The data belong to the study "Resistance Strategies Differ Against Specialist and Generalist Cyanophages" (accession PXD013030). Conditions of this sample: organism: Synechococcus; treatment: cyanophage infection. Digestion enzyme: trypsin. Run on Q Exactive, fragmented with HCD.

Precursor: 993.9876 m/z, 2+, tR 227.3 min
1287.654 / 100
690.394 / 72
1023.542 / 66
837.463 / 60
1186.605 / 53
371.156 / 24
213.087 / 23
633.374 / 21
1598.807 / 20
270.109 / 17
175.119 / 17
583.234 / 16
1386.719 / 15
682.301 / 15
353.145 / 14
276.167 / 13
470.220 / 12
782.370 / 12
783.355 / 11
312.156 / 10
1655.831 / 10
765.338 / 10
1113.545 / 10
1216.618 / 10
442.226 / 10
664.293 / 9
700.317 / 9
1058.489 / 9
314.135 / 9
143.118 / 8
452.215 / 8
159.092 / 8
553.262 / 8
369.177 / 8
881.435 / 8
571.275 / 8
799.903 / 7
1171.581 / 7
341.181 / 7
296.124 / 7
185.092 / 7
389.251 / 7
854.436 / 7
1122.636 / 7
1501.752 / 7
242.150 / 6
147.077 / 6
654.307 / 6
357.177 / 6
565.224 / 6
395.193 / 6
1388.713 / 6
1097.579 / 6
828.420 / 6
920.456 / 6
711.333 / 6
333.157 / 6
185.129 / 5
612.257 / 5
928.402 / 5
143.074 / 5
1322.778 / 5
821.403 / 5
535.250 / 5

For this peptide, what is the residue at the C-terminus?
R, that is, arginine.

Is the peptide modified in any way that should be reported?
No, none to report.

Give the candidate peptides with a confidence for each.
- ETTGPDVTYWFGPFLTR (0.99)

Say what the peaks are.
159.092 (imm W), 175.119 (y1), 213.087 (b2-H2O), 270.109 (int. GPD), 276.167 (y2), 312.156 (int. PDV), 314.135 (b3-H2O), 357.177 (int. TTGP), 369.177 (int. GPDV), 371.156 (b4-H2O), 389.251 (y3), 583.234 (b6-H2O), 633.374 (y5), 682.301 (b7-H2O), 690.394 (y6), 700.317 (b7), 783.355 (b8-H2O), 799.903 (y13 2+), 828.420 (y14 2+), 837.463 (y7), 920.456 (y16-H2O 2+), 1023.542 (y8), 1186.605 (y9), 1287.654 (y10), 1386.719 (y11), 1501.752 (y12), 1598.807 (y13), 1655.831 (y14)

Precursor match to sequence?
The m/z calculates to 993.9834, so the error is +4.2 ppm.